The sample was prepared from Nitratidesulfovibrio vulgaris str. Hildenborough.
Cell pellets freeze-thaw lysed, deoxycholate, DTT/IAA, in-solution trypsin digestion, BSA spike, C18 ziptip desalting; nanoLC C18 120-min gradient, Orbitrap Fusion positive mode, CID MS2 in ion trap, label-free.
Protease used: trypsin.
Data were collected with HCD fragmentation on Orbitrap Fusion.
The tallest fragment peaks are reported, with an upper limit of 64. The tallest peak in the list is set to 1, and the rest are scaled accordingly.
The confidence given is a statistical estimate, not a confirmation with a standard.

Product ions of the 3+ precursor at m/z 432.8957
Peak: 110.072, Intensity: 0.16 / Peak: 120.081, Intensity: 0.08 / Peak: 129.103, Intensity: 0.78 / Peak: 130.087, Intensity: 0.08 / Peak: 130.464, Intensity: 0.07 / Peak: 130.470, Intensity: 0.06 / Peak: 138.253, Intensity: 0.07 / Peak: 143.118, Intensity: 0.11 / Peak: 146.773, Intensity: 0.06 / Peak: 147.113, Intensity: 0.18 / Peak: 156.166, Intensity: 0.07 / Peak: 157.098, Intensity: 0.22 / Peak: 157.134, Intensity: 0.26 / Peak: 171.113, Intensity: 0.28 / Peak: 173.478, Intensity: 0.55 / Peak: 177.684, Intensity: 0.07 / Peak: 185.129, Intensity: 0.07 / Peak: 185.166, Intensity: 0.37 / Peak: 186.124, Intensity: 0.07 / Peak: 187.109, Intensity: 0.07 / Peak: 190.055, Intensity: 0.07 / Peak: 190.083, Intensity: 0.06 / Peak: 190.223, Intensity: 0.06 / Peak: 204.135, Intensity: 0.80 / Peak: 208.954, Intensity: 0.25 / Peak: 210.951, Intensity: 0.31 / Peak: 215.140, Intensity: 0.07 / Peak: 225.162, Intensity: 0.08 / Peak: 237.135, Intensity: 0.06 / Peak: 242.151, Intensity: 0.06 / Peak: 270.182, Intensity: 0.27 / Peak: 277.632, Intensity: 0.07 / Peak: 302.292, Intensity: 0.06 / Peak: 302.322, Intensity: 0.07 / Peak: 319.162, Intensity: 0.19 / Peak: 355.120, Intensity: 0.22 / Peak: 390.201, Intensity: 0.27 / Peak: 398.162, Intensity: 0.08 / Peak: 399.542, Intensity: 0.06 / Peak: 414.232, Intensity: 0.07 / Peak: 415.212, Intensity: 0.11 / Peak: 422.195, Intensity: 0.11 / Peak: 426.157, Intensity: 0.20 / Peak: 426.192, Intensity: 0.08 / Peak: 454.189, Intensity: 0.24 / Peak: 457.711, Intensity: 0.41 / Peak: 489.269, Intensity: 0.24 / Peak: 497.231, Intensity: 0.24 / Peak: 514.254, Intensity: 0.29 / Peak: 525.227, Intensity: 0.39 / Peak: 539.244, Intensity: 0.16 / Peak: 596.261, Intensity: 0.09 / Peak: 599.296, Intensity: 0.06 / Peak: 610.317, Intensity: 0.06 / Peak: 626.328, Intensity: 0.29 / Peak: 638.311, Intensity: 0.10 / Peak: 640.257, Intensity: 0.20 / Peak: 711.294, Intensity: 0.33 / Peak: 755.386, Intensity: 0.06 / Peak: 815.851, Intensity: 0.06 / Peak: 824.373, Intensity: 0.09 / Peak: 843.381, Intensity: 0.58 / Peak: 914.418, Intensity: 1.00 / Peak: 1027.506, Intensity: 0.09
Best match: IGVIAGC(cam)HVADGK [high]
Mods: carbamidomethylation on C7 | Chemical formula: C55H93N17O17S | Calculated monoisotopic mass: 1295.6656 Da | Precursor mass error: -0.3 ppm | Protein match: Translation initiation factor IF-2 (infB, Q72ER1) | Location: 999-1011 | Measured neutral mass: 1295.665 Da
Marked peaks:
110.072 → imm H
129.103 → y1-H2O+
130.087 → y1-NH3+
143.118 → a2+
147.113 → y1+
157.098 → internal GV
157.134 → internal IA-CO
171.113 → b2+
185.129 → internal IA
186.124 → y2-H2O+
187.109 → y2-NH3+
204.135 → y2+
237.135 → internal HV
242.151 → internal IAG
270.182 → b3+
319.162 → y3+
355.120 → internal GC(cam)H
390.201 → y4+
422.195 → y8++
426.157 → internal AGC(cam)H
454.189 → internal GC(cam)HV
457.711 → y9++
489.269 → y5+
514.254 → y10++
626.328 → y6+
843.381 → y8+
914.418 → y9+
1027.506 → y10+